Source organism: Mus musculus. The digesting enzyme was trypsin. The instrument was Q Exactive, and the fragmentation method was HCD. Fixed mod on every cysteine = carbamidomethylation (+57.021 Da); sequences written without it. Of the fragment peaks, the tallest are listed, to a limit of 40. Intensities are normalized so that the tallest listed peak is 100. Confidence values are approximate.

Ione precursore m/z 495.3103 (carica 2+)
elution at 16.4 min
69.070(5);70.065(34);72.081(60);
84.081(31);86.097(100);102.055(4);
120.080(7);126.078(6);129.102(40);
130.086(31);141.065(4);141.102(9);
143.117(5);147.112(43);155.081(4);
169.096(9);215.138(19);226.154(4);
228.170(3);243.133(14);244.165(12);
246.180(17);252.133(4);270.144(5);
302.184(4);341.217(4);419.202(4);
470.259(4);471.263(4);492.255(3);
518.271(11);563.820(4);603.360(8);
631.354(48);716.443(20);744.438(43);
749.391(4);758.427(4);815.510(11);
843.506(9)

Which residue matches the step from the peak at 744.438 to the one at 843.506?
Between the peaks lies a gap of 99.068, matching valine (V), for which the residue mass is 99.068.

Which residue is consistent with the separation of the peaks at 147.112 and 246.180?
Measured gap 99.068 versus residue mass 99.068: a match to valine (V).

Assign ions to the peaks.
147.11 -> y1 +K; 246.18 -> y2 +V; 419.20 -> b3 +FRD; 518.27 -> b4 +V; 631.35 -> b5 +I; 744.44 -> b6 +I; 843.51 -> b7 +V; 129.10 -> y1-H2O; 130.09 -> y1-NH3; 228.17 -> y2-H2O; 603.36 -> a5; 716.44 -> a6; 815.51 -> a7; 72.08 -> imm. V; 84.08 -> imm. K-NH3; 86.10 -> imm. L/I; 120.08 -> imm. F

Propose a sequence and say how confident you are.
1. FRDVIIVK (confident)

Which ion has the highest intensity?
The peak at m/z 86.097 comes from imm. L/I, that is, the immonium ion of leucine or isoleucine.

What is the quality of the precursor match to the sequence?
Expected m/z 495.3108; deviation -0.9 ppm.